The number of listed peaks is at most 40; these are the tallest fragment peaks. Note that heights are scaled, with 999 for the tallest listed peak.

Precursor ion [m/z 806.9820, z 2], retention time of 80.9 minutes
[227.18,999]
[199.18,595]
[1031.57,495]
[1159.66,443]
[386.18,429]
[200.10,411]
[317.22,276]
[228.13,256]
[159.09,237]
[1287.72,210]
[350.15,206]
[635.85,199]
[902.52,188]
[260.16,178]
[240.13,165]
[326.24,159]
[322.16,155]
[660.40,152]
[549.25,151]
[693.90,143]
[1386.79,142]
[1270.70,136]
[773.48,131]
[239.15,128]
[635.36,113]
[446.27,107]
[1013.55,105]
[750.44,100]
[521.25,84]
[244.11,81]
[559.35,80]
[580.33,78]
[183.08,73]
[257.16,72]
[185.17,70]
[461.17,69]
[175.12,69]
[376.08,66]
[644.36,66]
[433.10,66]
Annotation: y3 317.22 | y4 446.27 | y5 559.35 | y6 660.40 | y7 773.48 | y8 902.52 | y9 1031.57 | y10 1159.66 | y10++ 580.33 | y11 1287.72 | y11++ 644.36 | y12 1386.79 | y12++ 693.90 | y13++ 750.44 | b2 227.18 | b3 326.24 | y9-H2O 1013.55 | y11-NH3 1270.70 | y11-H2O++ 635.36 | y11-NH3++ 635.85 | a2 199.18 | int(VQ) 228.13 | int(QK) 257.16
Likeliest peptide: ILVQKEELTLEGIK (confidence 0.99)
Modifications: none
Elemental formula: C73H129N17O23
Mass error: +2.9 ppm
Cleavages seen: 11 of 13
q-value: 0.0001
From protein: Eukaryotic initiation factor 4A (692781, Q1HPW2)
Species: Bombyx mori

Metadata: In terms of species, the sample is from Bombyx mori. Developmental time course of the silkworm Bombyx mori covering egg, larval, pupal and adult stages, profiled by paired proteomics and 3' RNA-seq from the same whole-animal samples. Five pooled replicates per timepoint were measured by label-free single-shot proteomics to characterise stage-specific protein dynamics and compare them with transcripts and with Drosophila melanogaster. The sample: material: whole animal; time: egg, freshly laid (white); stage: egg. The digestion used trypsin. MS/MS on Orbitrap Exploris 480, fragmentation by HCD.